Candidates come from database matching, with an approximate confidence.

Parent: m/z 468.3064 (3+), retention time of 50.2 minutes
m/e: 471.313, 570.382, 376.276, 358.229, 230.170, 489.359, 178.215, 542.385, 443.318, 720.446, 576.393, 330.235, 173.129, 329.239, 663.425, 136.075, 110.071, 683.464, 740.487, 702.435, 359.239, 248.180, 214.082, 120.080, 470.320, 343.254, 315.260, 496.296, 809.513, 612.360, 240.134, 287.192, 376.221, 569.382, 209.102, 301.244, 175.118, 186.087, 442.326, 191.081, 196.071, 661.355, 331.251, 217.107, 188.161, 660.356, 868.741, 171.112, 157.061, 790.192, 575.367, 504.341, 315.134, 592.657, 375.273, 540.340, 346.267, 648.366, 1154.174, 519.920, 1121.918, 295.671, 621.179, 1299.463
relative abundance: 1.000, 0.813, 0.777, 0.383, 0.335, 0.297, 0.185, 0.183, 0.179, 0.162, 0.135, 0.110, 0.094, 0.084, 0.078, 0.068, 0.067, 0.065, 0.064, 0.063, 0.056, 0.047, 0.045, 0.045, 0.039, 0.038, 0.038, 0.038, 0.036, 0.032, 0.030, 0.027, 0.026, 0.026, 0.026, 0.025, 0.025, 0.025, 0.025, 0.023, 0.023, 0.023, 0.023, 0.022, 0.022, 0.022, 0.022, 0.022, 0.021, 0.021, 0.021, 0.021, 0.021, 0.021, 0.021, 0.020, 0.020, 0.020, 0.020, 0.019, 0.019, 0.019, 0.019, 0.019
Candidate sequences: {"[TMT6plex]-GALVLGSSLK[TMT6plex]": 0.99}
Molecular formula: C58[13C]8H117N13[15N]2O17
Calculated mass: 1401.8961 Da
Error: +0.9 ppm
Cleavages seen: 9 of 9
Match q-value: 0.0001
Protein: Glycogenin-1 (Gyg1, Q9R062)
Position in protein: 18-27
Species: Mus musculus
Order not shown by the fragments: none
Fragment annotation:
int. LG: 171.11
cleaved tag: 230.17
b1: 287.19
a2: 330.24
b2: 358.23
y1: 376.28
a3: 443.32
b3: 471.31
y2: 489.36
a4: 542.39
b4: 570.38
y3: 576.39
y4: 663.43
b5: 683.46
y5-H2O: 702.44
y5: 720.45
b6: 740.49
b7-H2O: 809.51

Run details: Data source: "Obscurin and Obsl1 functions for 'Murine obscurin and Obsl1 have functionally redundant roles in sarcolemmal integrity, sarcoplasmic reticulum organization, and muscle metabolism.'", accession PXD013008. Sampled organism(s): Mus musculus. Sample details: run type: fraction series; material: soleus muscle. Protease for the digest: trypsin. The instrument in this experiment was LTQ Orbitrap Elite; ions were fragmented by HCD.